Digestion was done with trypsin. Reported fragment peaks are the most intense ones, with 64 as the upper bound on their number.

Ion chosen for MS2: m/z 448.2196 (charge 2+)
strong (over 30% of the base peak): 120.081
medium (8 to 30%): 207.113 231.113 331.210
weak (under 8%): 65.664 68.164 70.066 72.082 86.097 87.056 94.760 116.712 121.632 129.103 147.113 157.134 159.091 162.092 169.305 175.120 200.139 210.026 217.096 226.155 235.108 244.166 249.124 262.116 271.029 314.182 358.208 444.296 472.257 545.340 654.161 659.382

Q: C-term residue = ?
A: K (lysine).

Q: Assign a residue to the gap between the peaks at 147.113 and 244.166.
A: The peaks are 97.053 apart, matching proline (P) with residue mass 97.053.

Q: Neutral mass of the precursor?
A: Neutral mass: 894.425 Da; formula: (m/z − 1.00728) × 2.

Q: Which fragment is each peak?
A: y1 at 147.113, y2 at 244.166, y3 at 358.208, y4 at 472.257, y1-H2O at 129.103, y2-H2O at 226.155, a2 at 249.124, int FN at 262.116, Imm-P at 70.066, Imm-N at 87.056, Imm-F at 120.081

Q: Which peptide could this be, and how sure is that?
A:
  EFFNNPK	95%
Further peaks fit a co-eluting peptide: FSNTLGVR/2 at m/z 447.25, with y1 at 175.120, b2 at 235.108, y3 at 331.210, y4 at 444.296, y5 at 545.340, y6 at 659.382